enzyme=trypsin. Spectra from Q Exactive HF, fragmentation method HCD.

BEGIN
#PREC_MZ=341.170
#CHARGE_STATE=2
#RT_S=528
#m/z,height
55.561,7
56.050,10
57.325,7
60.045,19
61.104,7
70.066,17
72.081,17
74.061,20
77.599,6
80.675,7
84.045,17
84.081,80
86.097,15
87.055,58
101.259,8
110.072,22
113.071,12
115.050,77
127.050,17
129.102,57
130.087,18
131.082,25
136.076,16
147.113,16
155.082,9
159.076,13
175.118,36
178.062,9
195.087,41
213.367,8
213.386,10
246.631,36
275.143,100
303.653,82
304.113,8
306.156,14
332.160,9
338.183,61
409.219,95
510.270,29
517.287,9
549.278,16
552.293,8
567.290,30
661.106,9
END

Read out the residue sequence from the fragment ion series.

Precursor m/z = 341.170, charge = 2+, neutral mass = 680.325 Da.

y ions: C-terminus first, starting mass water plus a proton (19.018):
y1 175.118: +156.100 = R
y2 338.183: +163.065 = Y
y3 409.219: +71.036 = A
y4 510.270: +101.051 = T
y5 567.290: +57.020 = G
From the final y ion to the whole peptide (MH+): 114.04 = perhaps N, or G + G

Partial sequence: [114.04]GTAYR.

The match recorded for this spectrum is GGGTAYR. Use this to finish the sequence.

The gap of 114.04 is GG, calculated 114.043.
Total: 680.324 Da calculated, 680.325 Da from the precursor.

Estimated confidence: confident
Identified fragments:
- imm. T, 74.06
- a2, 87.06
- b2, 115.05
- internal GT-CO, 131.08
- imm. Y, 136.08
- internal GT, 159.08
- y1, 175.12
- y4-H2O²⁺, 246.63
- y5-H2O²⁺, 275.14
- y6-H2O²⁺, 303.65
- y2, 338.18
- y3, 409.22
- y4, 510.27
- y5-H2O, 549.28
- y5, 567.29